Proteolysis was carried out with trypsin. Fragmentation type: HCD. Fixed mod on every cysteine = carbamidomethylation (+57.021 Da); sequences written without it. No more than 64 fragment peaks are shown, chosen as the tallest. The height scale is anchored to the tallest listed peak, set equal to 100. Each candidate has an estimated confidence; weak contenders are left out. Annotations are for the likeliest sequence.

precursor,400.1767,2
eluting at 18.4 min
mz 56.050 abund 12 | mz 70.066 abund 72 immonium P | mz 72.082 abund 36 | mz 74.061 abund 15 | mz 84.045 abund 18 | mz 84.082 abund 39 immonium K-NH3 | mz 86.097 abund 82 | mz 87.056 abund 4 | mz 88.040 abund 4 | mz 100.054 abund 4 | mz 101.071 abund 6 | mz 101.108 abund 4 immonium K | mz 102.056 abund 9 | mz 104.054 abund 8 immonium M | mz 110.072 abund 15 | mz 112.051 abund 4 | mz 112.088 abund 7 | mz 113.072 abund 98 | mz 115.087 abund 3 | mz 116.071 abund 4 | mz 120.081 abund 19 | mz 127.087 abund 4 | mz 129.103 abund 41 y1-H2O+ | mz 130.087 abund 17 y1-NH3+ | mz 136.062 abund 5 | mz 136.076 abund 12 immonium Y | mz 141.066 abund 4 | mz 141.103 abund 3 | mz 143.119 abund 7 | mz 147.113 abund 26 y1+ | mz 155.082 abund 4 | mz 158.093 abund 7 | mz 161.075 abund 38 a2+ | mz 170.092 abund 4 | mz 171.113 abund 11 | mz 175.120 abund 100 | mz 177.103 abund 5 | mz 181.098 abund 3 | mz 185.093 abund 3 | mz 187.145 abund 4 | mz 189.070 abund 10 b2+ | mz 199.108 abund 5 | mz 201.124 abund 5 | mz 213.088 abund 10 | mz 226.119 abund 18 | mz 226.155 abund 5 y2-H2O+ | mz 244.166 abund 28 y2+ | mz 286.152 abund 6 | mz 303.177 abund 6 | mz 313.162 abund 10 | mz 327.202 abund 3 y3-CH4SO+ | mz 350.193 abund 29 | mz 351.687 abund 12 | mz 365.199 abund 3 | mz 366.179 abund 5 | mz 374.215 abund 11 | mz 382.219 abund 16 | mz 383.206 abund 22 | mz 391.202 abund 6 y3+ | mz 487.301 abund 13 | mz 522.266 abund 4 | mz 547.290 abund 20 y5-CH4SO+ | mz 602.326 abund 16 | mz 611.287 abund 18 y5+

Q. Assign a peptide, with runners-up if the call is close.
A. GMGYM(+15.99)PK
Reliability: 98%
Alternatives: none close